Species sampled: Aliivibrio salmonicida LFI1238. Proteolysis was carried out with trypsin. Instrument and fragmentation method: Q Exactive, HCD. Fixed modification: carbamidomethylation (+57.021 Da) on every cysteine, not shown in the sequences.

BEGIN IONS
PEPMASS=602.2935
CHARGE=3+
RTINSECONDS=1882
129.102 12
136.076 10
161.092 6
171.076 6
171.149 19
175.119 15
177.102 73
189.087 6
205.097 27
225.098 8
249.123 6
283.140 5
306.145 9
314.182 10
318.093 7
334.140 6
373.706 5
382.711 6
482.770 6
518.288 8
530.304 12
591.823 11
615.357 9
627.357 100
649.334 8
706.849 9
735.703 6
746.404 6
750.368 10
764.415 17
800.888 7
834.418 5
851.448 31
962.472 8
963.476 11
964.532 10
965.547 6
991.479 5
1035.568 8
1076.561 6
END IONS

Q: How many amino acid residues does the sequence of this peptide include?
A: The peptide is 18 residues long.

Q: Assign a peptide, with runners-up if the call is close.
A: {"GFTSDDFALSHPGGALGR": 0.99}

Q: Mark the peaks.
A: {"627.36": "y7+", "177.10": "a2+", "851.45": "y9+", "205.10": "b2+", "764.42": "y8+", "175.12": "y1+", "530.30": "y6+", "591.82": "y12++", "314.18": "y7++", "750.37": "y15++", "964.53": "y10+", "706.85": "y14++", "306.15": "b3+", "649.33": "y13++", "518.29": "y11++", "225.10": "int(SH)", "1035.57": "y11+", "800.89": "y16++", "318.09": "int(SDD)", "171.08": "int(TS-H2O)", "482.77": "y10++", "249.12": "int(FT)", "161.09": "int(TS-CO)", "189.09": "int(TS)", "382.71": "y8++", "334.14": "int(DFA)", "283.14": "int(PGGA)", "834.42": "y9-NH3+"}

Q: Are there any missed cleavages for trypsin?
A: Missed cleavages: none.

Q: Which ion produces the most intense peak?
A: m/z 627.357 is identified as y7+, representing the last 7 residues (PGGALGR), charge 1+.

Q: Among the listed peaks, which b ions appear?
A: b2 and b3.